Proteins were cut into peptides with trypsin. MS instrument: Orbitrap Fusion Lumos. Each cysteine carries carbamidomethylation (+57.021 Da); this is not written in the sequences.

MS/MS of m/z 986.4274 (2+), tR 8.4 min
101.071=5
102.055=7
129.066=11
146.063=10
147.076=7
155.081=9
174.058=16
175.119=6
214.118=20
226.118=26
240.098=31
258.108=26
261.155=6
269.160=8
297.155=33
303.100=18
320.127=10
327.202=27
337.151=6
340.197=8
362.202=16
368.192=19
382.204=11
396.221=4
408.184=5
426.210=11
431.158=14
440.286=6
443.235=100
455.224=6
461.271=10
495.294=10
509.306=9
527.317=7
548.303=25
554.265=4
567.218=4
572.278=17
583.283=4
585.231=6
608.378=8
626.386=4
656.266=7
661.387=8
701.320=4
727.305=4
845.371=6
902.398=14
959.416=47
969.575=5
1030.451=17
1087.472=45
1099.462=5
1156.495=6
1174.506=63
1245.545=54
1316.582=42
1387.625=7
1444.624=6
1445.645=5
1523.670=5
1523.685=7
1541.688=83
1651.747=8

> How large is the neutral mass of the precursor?
Mass (neutral) 1970.840 Da, computed as (m/z − 1.00728) × 2.

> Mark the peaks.
175.119 is y(1)+ | 443.235 is y(5)+ | 572.278 is y(6)+ | 701.320 is y(7)+ | 845.371 is y(9)+ | 902.398 is y(10)+ | 959.416 is y(11)+ | 1030.451 is y(12)+ | 1087.472 is y(13)+ | 1174.506 is y(14)+ | 1245.545 is y(15)+ | 1316.582 is y(16)+ | 1387.625 is y(17)+ | 1541.688 is y(19)+ | 174.058 is b(1)+ | 303.100 is b(2)+ | 431.158 is b(3)+ | 585.231 is b(5)+ | 656.266 is b(6)+ | 727.305 is b(7)+ | 426.210 is y(5)-NH3+ | 554.265 is y(6)-H2O+ | 1156.495 is y(14)-H2O+ | 1523.685 is y(19)-H2O+ | 1651.747 is y(20)-H2O+ | 567.218 is b(5)-H2O+ | 146.063 is a(1)+ | 129.066 is int. GA | 155.081 is int. PG | 214.118 is int. AAA | 226.118 is int. QP | 240.098 is int. EQ-H2O | 258.108 is int. EQ | 297.155 is int. PGAA | 368.192 is int. PGAAA | 455.224 is int. PGAAAS | 101.071 is Imm-Q | 102.055 is Imm-E

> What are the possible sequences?
(+42.01)-MEQPGAAASGAGGGSEEPGGGR 99%